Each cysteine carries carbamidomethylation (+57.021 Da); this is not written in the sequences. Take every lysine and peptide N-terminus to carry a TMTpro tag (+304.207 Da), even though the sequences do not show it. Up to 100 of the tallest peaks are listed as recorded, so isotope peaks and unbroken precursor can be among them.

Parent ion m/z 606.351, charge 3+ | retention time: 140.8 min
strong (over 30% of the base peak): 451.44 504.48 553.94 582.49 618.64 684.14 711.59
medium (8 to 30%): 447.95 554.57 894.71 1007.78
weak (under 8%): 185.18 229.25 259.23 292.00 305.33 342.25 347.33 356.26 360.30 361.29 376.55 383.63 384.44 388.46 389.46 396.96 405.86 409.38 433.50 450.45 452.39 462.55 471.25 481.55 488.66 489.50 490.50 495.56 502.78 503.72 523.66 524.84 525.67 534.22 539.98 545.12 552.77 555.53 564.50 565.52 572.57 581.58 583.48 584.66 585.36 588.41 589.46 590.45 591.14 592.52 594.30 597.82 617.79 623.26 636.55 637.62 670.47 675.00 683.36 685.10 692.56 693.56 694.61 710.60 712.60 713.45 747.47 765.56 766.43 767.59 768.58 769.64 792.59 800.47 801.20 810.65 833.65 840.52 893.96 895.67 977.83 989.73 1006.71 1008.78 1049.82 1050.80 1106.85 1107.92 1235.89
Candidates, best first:
* AIFEELVEMK (prob. 0.99)
Calculated monoisotopic mass: 1816.0302 Da | Share of listed intensity explained: 84% | Bond coverage: 7 of 9 | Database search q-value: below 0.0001 | Protein: Abnormal spindle-like microcephaly-associated protein (ASPM, Q8IZT6) | Species: Homo sapiens | Precursor neutral mass: 1816.031 Da | Order not fixed by the main ion series: A1-I2
Interpreted peaks: 451.44 y1 | 582.49 y2 | 711.59 y3 | 810.65 y4 | 405.86 y4²⁺ | 489.50 b2 | 636.55 b3 | 894.71 b5 | 447.95 b5²⁺ | 1007.78 b6 | 504.48 b6²⁺ | 1106.85 b7 | 553.94 b7²⁺ | 618.64 b8²⁺ | 684.14 b9²⁺ | 564.50 y2-H2O | 693.56 y3-H2O | 452.39 y1 isotope | 490.50 b2 isotope | 565.52 y2-H2O isotope | 583.48 y2 isotope | 637.62 b3 isotope | 694.61 y3-H2O isotope | 895.67 b5 isotope | 1008.78 b6 isotope | 1107.92 b7 isotope

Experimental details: The analysed material came from Homo sapiens. Experimental condition: strain: Ramos; material: cells. The proteins had been digested by trypsin. The peptide ions were fragmented by CID. Fragments were measured at unit resolution, so match them within 0.5 m/z.